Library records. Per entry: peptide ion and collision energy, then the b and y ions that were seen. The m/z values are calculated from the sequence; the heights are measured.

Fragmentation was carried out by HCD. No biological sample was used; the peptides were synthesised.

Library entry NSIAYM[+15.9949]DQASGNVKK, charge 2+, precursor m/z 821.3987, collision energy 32
147.113 15 y1
202.082 70 b2
275.208 23 y2
315.166 100 b3
374.276 6 y3
386.203 36 b4
488.319 5 y4
545.341 14 y5
547.269 11 y10^2+
628.801 29 y11^2+
632.373 22 y6
664.319 39 y12^2+
703.410 24 y7
720.861 29 y13^2+
764.377 8 y14^2+
831.468 31 y8
946.495 56 y9
1093.531 45 y10
1256.594 59 y11
1327.631 74 y12
1440.715 5 y13

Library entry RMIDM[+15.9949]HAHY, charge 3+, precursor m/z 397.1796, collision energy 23
182.081 40 y1
258.634 2 b4^2+
264.122 10 y4^2+
288.149 5 b2
319.140 8 y2
332.151 2 b5^2+
337.639 87 y5^2+
390.177 17 y3
395.153 3 y6^2+
400.681 13 b6^2+
401.233 7 b3
436.199 10 b7^2+
504.729 54 b8^2+
516.260 100 b4
527.236 14 y4
663.295 7 b5
674.271 2 y5
789.298 1 y6
800.354 1 b6
871.391 11 b7

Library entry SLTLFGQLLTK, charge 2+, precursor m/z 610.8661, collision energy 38
147.113 19 y1
201.123 100 b2
248.160 45 y2
302.171 57 b3
361.245 35 y3
403.742 2 y7^2+
415.255 3 b4
460.284 1 y8^2+
474.329 22 y4
562.324 1 b5
567.350 1 y10^2+
602.387 5 y5
619.345 1 b6
659.409 41 y6
806.477 54 y7
860.488 1 b8
919.561 13 y8
1020.609 14 y9

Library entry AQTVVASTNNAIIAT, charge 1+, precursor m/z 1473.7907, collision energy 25
570.325 12 b6
758.404 9 b8
817.441 11 y8
904.473 16 y9
975.511 12 y10
986.490 22 b10
1057.527 68 b11
1170.611 100 b12
1283.695 87 b13
1354.733 53 b14

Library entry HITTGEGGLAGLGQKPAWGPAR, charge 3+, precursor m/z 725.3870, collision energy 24
175.119 1 y1
251.150 53 b2
352.198 4 b3
400.230 2 y4
441.751 2 y8^2+
469.241 2 b10^2+
497.751 2 b11^2+
534.291 2 y10^2+
554.293 2 b12^2+
586.310 2 y5
590.833 1 y11^2+
639.310 2 b6
753.353 2 b8
754.399 27 y7
768.426 6 y16^2+
861.458 8 y18^2+
866.437 3 b9
882.494 2 y8
911.982 10 y19^2+
937.474 5 b10
962.505 100 y20^2+
994.495 5 b11
1010.553 2 y9
1019.047 13 y21^2+
1067.574 5 y10
1107.579 3 b12
1164.601 2 b13
1292.659 2 b14
1308.717 1 y13

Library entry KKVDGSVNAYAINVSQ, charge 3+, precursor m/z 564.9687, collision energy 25
129.102 4 b2^2+
147.076 100 y1
234.108 82 y2
257.197 1 b2
333.177 4 y3
356.266 1 b3
357.711 2 b7^2+
414.732 4 b8^2+
447.220 4 y4
450.251 11 b9^2+
471.293 2 b4
531.783 11 b10^2+
560.304 3 y5
567.301 28 b11^2+
615.346 4 b6
623.843 23 b12^2+
631.341 5 y6
680.865 80 b13^2+
714.414 5 b7
730.399 92 b14^2+
773.915 74 b15^2+
794.404 4 y7
828.457 3 b8
899.495 6 b9
1062.558 3 b10
1133.595 4 b11
1246.679 2 b12

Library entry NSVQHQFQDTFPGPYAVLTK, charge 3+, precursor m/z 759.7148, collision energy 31
147.113 4 y1
202.082 10 b2
248.160 7 y2
301.151 8 b3
361.245 7 y3
396.237 16 y7^2+
421.201 2 b7^2+
424.747 2 y8^2+
460.313 7 y4
473.274 46 y9^2+
485.230 5 b8^2+
531.350 6 y5
542.744 5 b9^2+
546.808 4 y10^2+
566.268 7 b5
593.268 9 b10^2+
791.466 18 y7
841.395 18 b7
848.488 26 y8
945.540 100 y9
969.454 10 b8
1084.481 7 b9
1092.609 4 y10
1185.528 7 b10
1193.656 1 y11
1308.683 1 y12
1332.597 4 b11

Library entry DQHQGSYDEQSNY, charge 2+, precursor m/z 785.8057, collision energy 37
182.081 42 y1
244.093 18 b2
296.124 39 y2
327.136 9 b6^2+
381.152 100 b3
383.156 6 y3
408.667 4 b7^2+
466.181 20 b8^2+
509.210 71 b4
530.702 6 b9^2+
566.232 40 b5
653.264 43 b6
816.327 29 b7
931.354 72 b8
1060.397 31 b9
1188.455 7 b10
1275.487 3 b11

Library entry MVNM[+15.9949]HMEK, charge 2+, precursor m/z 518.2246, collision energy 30
147.113 100 y1
231.116 30 b2
276.155 14 y2
345.159 24 b3
403.170 29 y6^2+
452.704 26 y7^2+
691.290 17 y5
805.333 82 y6
904.402 20 y7

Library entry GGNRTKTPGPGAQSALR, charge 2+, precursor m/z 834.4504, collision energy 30
175.119 27 y1
288.203 1 y2
359.240 2 y3
385.194 12 b4
486.242 4 b5
547.789 2 b12^2+
574.331 2 y5
591.833 1 y12^2+
611.818 2 b13^2+
614.337 7 b6
642.357 2 y13^2+
655.334 3 b14^2+
690.853 4 b15^2+
715.385 9 b7
720.408 5 y14^2+
747.395 9 b16^2+
777.429 2 y15^2+
799.442 4 y8
812.437 100 b8
856.464 2 y9
869.459 5 b9
953.516 31 y10
1054.564 11 y11
1094.570 2 b12
1182.659 6 y12
1283.707 11 y13
1493.782 12 b16

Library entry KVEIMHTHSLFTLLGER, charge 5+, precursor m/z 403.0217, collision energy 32
175.119 50 y1
181.095 2 y3^2+
228.171 4 b2
237.637 4 y4^2+
304.162 7 y2
357.213 1 b3
361.183 100 y3
474.267 24 y4
488.755 5 b8^2+
532.271 18 b9^2+
588.813 15 b10^2+
601.338 2 b5
662.348 9 b11^2+
712.871 3 b12^2+
976.503 1 b8

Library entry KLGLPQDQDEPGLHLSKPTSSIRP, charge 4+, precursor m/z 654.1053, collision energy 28
116.071 6 y1
242.186 7 b2
272.172 3 y2
379.214 16 y7^2+
408.235 8 y11^3+
412.292 37 b4
445.930 4 y12^3+
472.288 4 y4
497.288 64 y14^3+
509.345 5 b5
540.302 4 y15^3+
559.320 9 y5
562.783 5 b10^2+
578.644 4 y16^3+
611.849 21 y11^2+
621.330 6 y17^3+
637.403 7 b6
660.367 8 y6
696.362 4 b13^2+
696.902 10 y13^2+
734.710 75 y20^3+
745.428 100 y14^2+
752.430 13 b7
757.420 21 y7
809.949 10 y15^2+
867.463 22 y16^2+
928.997 6 b17^2+
931.492 7 y17^2+
972.547 6 y9
989.005 10 y18^2+
995.516 13 b9
1124.558 13 b10

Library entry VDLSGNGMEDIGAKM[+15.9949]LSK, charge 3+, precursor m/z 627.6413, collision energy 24
147.113 1 y1
215.103 6 b2
234.145 1 y2
328.187 3 b3
415.219 1 b4
432.255 1 y8^2+
554.289 1 y10^2+
619.810 1 y11^2+
648.320 2 y12^2+
705.342 1 y13^2+
733.853 9 y14^2+
750.418 1 y7
777.369 17 y15^2+
824.389 2 b16^2+
833.911 100 y16^2+
863.502 1 y8
891.424 7 y17^2+

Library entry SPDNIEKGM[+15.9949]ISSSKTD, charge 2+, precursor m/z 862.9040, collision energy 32
185.092 34 b2
363.187 67 y3
414.162 80 b4
450.219 59 y4
527.246 100 b5
537.251 33 y5
624.284 65 y6
656.289 51 b6
745.861 43 b14^2+
796.385 69 b15^2+
819.388 51 y15^2+
941.424 41 y9
1069.519 43 y10
1101.525 41 b10
1198.562 40 y11